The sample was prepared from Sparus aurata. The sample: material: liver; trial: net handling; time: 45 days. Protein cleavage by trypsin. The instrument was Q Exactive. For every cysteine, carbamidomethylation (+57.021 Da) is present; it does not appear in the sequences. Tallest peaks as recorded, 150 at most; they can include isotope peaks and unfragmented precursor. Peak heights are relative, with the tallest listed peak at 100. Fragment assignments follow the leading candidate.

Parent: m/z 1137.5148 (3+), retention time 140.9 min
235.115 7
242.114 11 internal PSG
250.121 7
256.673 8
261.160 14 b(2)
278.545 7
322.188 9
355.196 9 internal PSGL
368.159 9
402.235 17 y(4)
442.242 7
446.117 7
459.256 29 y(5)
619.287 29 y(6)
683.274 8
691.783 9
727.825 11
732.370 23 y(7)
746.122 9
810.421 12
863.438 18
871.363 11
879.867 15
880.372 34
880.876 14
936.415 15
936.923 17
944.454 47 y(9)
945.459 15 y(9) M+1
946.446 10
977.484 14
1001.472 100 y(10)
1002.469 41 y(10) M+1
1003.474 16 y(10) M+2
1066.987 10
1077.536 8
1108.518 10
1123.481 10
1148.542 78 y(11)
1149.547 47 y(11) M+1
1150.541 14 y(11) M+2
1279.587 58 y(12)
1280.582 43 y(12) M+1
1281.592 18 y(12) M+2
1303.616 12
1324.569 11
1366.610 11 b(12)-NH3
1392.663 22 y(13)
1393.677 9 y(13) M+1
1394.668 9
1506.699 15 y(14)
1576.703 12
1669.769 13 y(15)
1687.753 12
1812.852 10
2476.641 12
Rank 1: LFPSGLNQEEMHGDSVYNIMFGPDICGPGTK, 90%
Theoretical neutral mass: 3409.5417 Da
Precursor mass error: -5.6 ppm
From protein: Calreticulin (CALR, A0A671VE88)
Protein's organism: Sparus aurata
Observed mass: 3409.523 Da
Residues the ladder does not order: L1-F2, P3-V16, P23-D24, P28-K31